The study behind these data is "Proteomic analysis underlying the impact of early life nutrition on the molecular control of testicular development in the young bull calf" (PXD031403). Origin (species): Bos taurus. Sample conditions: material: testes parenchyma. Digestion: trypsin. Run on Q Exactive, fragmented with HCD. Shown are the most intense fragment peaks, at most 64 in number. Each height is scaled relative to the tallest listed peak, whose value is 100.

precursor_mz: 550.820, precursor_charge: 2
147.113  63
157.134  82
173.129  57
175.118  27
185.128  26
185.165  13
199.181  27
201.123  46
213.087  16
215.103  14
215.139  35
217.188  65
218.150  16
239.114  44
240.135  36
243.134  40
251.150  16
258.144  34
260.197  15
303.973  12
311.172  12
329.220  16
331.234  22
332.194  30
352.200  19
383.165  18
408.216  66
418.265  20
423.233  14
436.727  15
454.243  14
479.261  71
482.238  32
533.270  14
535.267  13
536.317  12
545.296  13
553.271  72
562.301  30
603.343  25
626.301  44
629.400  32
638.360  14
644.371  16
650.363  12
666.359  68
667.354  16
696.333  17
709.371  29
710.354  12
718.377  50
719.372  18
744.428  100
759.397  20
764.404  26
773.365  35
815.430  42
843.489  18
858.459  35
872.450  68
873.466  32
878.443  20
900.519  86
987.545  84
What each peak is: y1 = 147.113, y2 = 260.197, y3 = 331.234, y6 = 629.400, y7 = 744.428, y8 = 843.489, y9 = 900.519, y10 = 987.545, b2 = 201.123, b3 = 258.144, b3-H2O = 240.135, a2 = 173.129
Hits:
#1 LSGVDANIAIK, very high
Elemental formula: C48H85N13O16; Calculated mass: 1099.6237 Da; Bond coverage: 8 of 10; From protein: TP53-binding protein 1 (TP53BP1, E1BDS6); Residues: 213-223; Organism: Bos taurus; Neutral mass: 1099.625 Da; Order not fixed by the main ion series: A6-I8
Further peaks fit a co-eluting peptide: AITHLNNNFM(ox)FGQK/3 at m/z 550.94, with b2 = 185.128, y3 = 332.194, b4 = 423.233, y4 = 479.261, b5 = 536.317, y5 = 626.301, b6 = 650.363, b7 = 764.404, y6 = 773.365, b8 = 878.443